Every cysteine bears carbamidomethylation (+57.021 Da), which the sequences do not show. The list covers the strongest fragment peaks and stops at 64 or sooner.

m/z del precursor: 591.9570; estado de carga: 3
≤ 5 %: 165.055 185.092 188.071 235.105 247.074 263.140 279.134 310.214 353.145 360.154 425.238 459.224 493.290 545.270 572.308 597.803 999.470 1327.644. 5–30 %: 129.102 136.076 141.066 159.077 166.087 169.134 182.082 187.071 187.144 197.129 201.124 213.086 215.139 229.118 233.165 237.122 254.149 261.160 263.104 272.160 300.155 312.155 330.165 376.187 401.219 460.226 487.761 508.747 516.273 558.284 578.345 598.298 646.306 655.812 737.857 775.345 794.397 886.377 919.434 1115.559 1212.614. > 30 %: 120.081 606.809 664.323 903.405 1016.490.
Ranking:
- ADLFDPVIQERHNGY (confidence 0.99)
Mods: none
Elemental formula: C79H116N22O25
Calculated mass: 1772.8482 Da
Matched intensity: 79%
Source protein: Creatine kinase U-type, mitochondrial (CKMT1A, P12532)
Protein's organism: Homo sapiens
Observed mass: 1772.849 Da
Fragment ions: F immonium (120.08), Y immonium (136.08), a2 (159.08), internal PV-CO (169.13), y1 (182.08), internal DP-CO (185.09), b2 (187.07), internal PV (197.13), internal DL-CO (201.12), internal DP (213.09), internal DL (229.12), internal LF-CO (233.17), internal FD-CO (235.11), internal LF (261.16), internal FD (263.10), a3 (272.16), b3 (300.16), internal PVI (310.21), internal DPV (312.16), y3 (353.15), internal FDP (360.15), internal DLF (376.19), internal DPVI (425.24), internal FDPV (459.22), y8++ (508.75), y9++ (558.28), y10-H2O++ (597.80), y10-NH3++ (598.30), y10++ (606.81), y5 (646.31), y11-NH3++ (655.81), y11++ (664.32), y12++ (737.86), y6 (775.35), y13++ (794.40), y7-NH3 (886.38), y7 (903.41), y8-NH3 (999.47), y8 (1016.49), y9 (1115.56), y10 (1212.61), y11 (1327.64)

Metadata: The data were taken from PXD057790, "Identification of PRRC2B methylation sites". Material from Homo sapiens was analysed. Experimental condition: strain: HEK 293T; extract: chymotrypsin digest. Digestion was done with chymotrypsin. Acquisition details: instrument Q Exactive, fragmentation HCD.